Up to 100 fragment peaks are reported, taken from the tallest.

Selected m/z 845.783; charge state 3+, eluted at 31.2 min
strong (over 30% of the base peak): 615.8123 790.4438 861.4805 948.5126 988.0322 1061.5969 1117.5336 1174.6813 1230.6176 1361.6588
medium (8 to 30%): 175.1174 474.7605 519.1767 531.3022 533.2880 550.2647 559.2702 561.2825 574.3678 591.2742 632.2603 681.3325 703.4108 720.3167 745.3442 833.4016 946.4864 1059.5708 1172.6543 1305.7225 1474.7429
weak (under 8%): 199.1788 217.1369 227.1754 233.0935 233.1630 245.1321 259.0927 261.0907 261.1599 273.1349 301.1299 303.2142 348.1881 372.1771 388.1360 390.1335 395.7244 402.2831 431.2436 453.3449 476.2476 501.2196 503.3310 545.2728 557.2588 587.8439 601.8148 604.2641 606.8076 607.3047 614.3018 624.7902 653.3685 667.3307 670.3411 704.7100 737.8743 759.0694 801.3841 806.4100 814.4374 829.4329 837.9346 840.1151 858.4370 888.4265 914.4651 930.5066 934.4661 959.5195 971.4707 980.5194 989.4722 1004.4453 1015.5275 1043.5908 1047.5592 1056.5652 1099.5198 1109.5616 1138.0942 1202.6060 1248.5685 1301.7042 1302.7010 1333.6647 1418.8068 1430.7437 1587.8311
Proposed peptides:
  IFYHPETTQLMILSASEATVKR	99%
Calculated mass: 2534.3203 Da | Intensity explained: 74% | Backbone bonds with an ion: 18 of 21 | Protein match: RNA-binding protein FXR1 (FXR1, P51114) | Protein's organism: Homo sapiens | Order taken from the database: I1-F2, P5-T7
Peak identities:
948.5126: y9
1061.5969: y10
1361.6588: b11
1230.6176: b10
790.4438: y7
1117.5336: b9
861.4805: y8
988.0322: y18++
615.8123: b10++
1174.6813: y11
559.2702: b9++
681.3325: b11++
1474.7429: b12
1305.7225: y12
574.3678: y5
703.4108: y6
561.2825: b4
531.3022: y10++
533.2880: a4
474.7605: y9++
550.2647: b9-H2O++
175.1174: y1
737.8743: b12++
261.1599: b2
233.1630: a2
503.3310: y4
301.1299: internal-YH
1056.5652: y19++
245.1321: internal-LM
930.5066: y9-H2O
587.8439: y11++
273.1349: internal-YH-CO
1099.5198: b9-H2O
199.1788: internal-IL-CO
1418.8068: y13
704.7100: y19+++
217.1369: internal-LM-CO
431.2436: y8++
670.3411: internal-PETTQL
1043.5908: y10-H2O
837.9346: b14++
888.4265: b7
1587.8311: b13
227.1754: internal-IL
971.4707: b8-H2O
395.7244: y7++
989.4722: b8
303.2142: y2
1138.0942: y20++
653.3685: y12++
402.2831: y3
607.3047: b10-NH3++
1333.6647: a11
557.2588: internal-PETTQ
1047.5592: y19-H2O++
606.8076: b10-H2O++
759.0694: y20+++

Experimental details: The biological material was derived from Homo sapiens. The sample: strain: HEK293T; material: cells; treatment: MAGED2 R446C bait; genotype: MAGED2 R446C. The enzyme used for digestion was trypsin. Fragmentation | HCD.